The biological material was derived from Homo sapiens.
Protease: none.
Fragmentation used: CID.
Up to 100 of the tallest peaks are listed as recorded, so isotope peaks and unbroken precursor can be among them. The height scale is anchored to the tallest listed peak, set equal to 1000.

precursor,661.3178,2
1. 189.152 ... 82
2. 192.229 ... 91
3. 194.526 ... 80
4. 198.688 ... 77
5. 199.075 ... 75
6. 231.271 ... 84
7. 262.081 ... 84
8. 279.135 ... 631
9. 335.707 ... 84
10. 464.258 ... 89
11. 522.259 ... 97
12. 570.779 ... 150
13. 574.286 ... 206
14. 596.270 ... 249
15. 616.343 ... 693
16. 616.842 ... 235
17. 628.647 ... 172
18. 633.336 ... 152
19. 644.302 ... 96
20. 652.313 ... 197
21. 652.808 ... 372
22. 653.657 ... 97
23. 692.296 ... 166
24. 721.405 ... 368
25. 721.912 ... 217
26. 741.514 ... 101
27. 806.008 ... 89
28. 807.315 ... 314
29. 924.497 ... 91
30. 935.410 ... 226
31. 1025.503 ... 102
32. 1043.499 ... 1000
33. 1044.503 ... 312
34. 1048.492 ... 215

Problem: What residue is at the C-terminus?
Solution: That is tyrosine (Y).

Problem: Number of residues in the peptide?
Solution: It has 12 residues.

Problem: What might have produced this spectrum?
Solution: SSVLKDPDSNPY [99%]

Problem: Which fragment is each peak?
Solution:
279.135 → y2
570.779 → b11 2+
574.286 → y10 2+
652.313 → p-H2O 2+
652.808 → p-NH3 2+
807.315 → y7
935.410 → y8
1043.499 → b10
1044.503 → b10 13C
1048.492 → y9